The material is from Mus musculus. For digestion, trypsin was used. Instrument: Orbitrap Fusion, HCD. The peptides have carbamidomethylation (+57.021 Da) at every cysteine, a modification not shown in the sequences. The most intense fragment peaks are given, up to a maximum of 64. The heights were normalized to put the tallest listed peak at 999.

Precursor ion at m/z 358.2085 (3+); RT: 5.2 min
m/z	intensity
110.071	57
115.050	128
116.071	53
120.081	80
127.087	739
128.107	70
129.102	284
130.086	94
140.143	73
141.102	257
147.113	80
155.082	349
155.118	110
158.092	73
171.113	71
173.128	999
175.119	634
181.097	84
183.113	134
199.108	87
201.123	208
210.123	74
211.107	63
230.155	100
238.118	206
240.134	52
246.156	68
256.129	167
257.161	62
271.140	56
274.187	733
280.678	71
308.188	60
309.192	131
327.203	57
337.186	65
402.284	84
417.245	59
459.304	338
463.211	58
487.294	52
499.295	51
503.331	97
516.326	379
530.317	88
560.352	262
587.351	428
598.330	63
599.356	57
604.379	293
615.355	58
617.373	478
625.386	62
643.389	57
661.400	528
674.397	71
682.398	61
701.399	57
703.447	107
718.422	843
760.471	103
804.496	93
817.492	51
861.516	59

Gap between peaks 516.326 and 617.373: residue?
The gap is 101.047, which matches threonine (T), residue mass 101.048.

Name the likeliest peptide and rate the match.
GPTVTTK[GG]VR
Confidence in the match: very high, 99%

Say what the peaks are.
127.087  a2
155.082  b2
158.092  y1-NH3
171.113  PT-CO internal
173.128  TV-CO internal
175.119  y1
181.097  PT-H2O internal
183.113  TV-H2O internal
199.108  PT internal
201.123  TV internal
238.118  b3-H2O
256.129  b3
257.161  y2-NH3
274.187  y2
309.192  y4^2+
337.186  b4-H2O
499.295  y3-NH3
516.326  y3
599.356  y4-H2O
617.373  y4
701.399  y5-NH3
718.422  y5
817.492  y6

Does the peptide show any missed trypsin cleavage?
Missed cleavages: none.